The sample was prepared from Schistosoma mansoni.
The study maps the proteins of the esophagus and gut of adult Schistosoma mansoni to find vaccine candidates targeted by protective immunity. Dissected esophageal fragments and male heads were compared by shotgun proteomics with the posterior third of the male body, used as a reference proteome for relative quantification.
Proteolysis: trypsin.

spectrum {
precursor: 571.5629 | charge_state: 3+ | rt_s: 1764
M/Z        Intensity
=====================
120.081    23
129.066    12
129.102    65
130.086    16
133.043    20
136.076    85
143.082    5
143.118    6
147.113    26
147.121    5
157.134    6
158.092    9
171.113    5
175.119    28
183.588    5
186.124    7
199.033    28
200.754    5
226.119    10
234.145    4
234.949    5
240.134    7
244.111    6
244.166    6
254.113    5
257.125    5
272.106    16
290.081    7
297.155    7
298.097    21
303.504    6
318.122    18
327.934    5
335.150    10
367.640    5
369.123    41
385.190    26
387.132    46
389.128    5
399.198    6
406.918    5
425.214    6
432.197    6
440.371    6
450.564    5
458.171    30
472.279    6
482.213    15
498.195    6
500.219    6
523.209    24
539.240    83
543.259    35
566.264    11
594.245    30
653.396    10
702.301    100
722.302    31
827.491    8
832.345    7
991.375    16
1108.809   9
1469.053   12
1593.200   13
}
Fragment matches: 120.08 [F immonium]; 133.04 [a1+]; 136.08 [Y immonium]; 158.09 [y1-NH3+]; 175.12 [y1+]; 226.12 [int. PQ]; 290.08 [int. C[Carbamidomethyl]E]; 297.16 [int. PQA]; 298.10 [b2+]; 318.12 [y2-NH3+]; 335.15 [y2+]; 425.21 [int. PQAQ]; 482.21 [y3+]; 523.21 [b4+]; 539.24 [y4+]; 594.25 [b5+]; 702.30 [y5+]; 722.30 [b6+]; 991.38 [y7+]
What it could be:
* C[Carbamidomethyl]HPQAQC[Carbamidomethyl]EYGFC[Carbamidomethyl]R: 0.99
Molecular formula: C70H101N23O22S3
Calculated monoisotopic mass: 1711.6654 Da
Precursor mass error: +0.9 ppm
Share of listed intensity explained: 49%
Bond coverage: 9 of 12